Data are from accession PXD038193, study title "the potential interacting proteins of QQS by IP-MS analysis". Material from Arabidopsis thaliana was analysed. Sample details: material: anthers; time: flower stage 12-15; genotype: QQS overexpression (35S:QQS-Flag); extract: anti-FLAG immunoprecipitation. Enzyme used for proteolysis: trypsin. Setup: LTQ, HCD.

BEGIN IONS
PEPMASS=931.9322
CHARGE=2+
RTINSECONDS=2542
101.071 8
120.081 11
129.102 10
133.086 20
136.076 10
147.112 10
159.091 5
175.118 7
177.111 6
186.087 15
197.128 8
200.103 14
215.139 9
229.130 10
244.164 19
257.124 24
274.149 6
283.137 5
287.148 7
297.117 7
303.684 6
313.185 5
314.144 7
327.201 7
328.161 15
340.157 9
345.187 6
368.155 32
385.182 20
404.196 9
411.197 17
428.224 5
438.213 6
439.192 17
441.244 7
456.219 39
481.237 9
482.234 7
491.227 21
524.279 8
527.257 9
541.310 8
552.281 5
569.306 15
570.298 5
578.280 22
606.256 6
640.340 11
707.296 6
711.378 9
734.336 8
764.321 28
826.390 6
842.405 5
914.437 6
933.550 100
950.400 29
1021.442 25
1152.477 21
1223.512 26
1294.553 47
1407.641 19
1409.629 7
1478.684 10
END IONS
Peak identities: {"y1": 147.112, "y2": 244.164, "y3": 404.196, "y4": 491.227, "y5": 606.256, "y6": 707.296, "y7": 764.321, "y8": 950.400, "y9": 1021.442, "y10": 1152.477, "y11": 1223.512, "y12": 1294.553, "y13": 1407.641, "y14": 1478.684, "b3": 186.087, "b4": 257.124, "b5": 385.182, "b6": 456.219, "b7": 569.306, "b8": 640.340, "b9": 711.378, "y1-H2O": 129.102, "b5-NH3": 368.155, "b6-H2O": 438.213, "b6-NH3": 439.192, "b7-NH3": 552.281, "a2": 101.071, "a4": 229.130, "a6": 428.224, "a7": 541.310, "int. AQ": 200.103, "int. QAI": 313.185, "int. GGAQ": 314.144, "int. AIAA": 327.201, "int. GAQA": 328.161, "imm. W": 159.091}
Putative peptide: AGGAQAIAAMAWGTDSC[Carbamidomethyl]PK
Match confidence: 0.99
PTMs: carbamidomethylation on C17; Formula: C78H123N23O26S2; Precursor error: +2.5 ppm; Bond coverage: 16 of 18; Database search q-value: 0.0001; Order not fixed by the main ion series: A1-G3